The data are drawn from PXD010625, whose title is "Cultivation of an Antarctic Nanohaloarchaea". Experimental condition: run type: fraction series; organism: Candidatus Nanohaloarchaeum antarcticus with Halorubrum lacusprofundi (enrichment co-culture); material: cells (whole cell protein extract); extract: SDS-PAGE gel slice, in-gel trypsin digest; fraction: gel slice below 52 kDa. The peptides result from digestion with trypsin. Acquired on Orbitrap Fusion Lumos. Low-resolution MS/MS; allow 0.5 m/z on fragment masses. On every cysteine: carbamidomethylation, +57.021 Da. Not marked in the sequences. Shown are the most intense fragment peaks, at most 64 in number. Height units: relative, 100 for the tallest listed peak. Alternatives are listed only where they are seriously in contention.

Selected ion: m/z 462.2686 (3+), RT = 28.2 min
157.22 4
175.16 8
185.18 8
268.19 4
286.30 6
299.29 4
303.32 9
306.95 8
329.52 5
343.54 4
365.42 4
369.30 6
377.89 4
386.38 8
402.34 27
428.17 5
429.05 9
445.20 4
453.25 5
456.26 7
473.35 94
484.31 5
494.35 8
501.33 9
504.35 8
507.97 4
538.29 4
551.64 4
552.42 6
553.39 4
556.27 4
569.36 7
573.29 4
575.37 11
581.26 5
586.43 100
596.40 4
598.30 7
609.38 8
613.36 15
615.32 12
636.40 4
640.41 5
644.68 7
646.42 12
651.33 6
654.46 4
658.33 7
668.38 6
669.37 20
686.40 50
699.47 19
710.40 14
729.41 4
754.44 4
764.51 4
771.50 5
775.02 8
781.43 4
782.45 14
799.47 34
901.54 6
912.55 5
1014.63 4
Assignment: GKLSDNALIAVQR (99%)
Molecular formula: C59H105N19O19; Calculated mass: 1383.7834 Da; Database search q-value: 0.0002; Observed mass: 1383.784 Da; Order not shown by the fragments: G1-L3
What each peak is: 175.16 y1 +R, 303.32 y2 +Q, 402.34 y3 +V, 473.35 y4 +A, 586.43 y5 +I, 699.47 y6 +L, 299.29 b3 +GKL, 386.38 b4 +S, 501.33 b5 +D, 615.32 b6 +N, 686.40 b7 +A, 799.47 b8 +L, 912.55 b9 +I, 569.36 y5-17, 369.30 b4-17, 484.31 b5-17, 598.30 b6-17, 668.38 b7-18, 669.37 b7-17, 781.43 b8-18, 782.45 b8-17